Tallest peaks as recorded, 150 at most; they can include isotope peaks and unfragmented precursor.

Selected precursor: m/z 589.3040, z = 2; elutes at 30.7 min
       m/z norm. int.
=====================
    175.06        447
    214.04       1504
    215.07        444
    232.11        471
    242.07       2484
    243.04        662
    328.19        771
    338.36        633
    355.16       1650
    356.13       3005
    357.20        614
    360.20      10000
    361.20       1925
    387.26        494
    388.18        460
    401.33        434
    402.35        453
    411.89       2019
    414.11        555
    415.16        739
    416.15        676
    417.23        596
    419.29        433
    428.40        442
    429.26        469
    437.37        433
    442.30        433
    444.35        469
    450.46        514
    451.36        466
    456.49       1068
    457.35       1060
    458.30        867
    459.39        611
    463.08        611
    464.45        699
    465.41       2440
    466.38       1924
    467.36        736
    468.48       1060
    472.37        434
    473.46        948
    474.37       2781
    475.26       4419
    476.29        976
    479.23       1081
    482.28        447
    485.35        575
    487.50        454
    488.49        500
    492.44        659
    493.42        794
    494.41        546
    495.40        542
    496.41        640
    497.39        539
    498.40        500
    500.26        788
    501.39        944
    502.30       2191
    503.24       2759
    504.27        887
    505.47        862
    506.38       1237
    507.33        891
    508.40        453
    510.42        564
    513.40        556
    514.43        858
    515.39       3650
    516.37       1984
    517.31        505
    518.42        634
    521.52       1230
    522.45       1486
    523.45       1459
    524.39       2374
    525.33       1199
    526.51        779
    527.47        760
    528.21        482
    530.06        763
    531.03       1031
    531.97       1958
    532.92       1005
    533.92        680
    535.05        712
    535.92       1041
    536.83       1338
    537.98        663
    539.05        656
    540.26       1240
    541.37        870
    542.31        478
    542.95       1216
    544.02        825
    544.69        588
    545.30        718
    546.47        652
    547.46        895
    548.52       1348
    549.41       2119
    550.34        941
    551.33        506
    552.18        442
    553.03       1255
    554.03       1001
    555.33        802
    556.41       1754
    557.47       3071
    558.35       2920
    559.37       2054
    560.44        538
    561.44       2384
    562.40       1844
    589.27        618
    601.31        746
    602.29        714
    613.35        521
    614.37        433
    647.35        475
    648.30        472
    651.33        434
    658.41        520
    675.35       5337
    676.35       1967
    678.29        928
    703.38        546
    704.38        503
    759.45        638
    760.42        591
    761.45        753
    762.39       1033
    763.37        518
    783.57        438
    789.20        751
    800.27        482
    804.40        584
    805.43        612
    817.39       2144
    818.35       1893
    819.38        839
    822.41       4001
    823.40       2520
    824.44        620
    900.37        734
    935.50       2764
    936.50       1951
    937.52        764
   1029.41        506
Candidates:
#1 (pyro)-QMIFVTDKGR: 99%
Mods: cyclisation to pyroglutamate on the N-terminus
Formula: C52H84N14O15S
Precursor error: -2.3 ppm
Share of listed intensity explained: 29%
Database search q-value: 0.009
Measured neutral mass: 1176.593 Da
Annotated peaks:
- 360.20: y3
- 675.35: y6
- 475.26: y4
- 822.41: y7
- 356.13: b3
- 935.50: y8
- 503.24: b4
- 823.40: y7 iso1
- 411.89: y7^2
- 676.35: y6 iso1
- 936.50: y8 iso1
- 361.20: y3 iso1
- 468.48: y8^2
- 476.29: y4 iso1
- 504.27: b4 iso1
- 328.19: a3
- 357.20: b3 iso1
- 805.43: y7-17
- 804.40: y7-18
- 703.38: b6
- 232.11: y2
- 175.06: y1

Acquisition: Recorded for this sample: organism: Mus musculus gut microbiota; material: stool; treatment: 15N-labelled diet; mixture: labelled sample plus unlabelled day 0 reference. The enzyme used for digestion was trypsin. Fragmentation was carried out by CID, with LTQ Orbitrap Elite as the instrument. Fragments were measured at unit resolution, so match them within 0.5 m/z.